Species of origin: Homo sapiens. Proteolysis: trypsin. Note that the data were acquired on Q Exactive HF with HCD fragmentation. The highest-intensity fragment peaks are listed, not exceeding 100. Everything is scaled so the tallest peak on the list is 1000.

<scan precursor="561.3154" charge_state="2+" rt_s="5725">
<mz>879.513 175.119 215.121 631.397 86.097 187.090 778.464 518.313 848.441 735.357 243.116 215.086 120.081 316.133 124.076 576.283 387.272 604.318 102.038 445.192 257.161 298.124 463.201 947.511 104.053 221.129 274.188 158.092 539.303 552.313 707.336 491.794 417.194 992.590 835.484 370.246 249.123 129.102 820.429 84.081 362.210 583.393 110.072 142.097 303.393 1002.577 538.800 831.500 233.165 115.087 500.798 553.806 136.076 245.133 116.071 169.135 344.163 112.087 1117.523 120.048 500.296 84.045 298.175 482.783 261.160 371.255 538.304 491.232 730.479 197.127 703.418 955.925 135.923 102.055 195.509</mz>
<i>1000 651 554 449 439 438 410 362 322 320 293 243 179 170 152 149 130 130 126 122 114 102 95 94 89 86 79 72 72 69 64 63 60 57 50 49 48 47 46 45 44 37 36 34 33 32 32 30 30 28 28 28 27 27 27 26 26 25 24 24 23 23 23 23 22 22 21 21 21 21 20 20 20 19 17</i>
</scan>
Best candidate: unidentified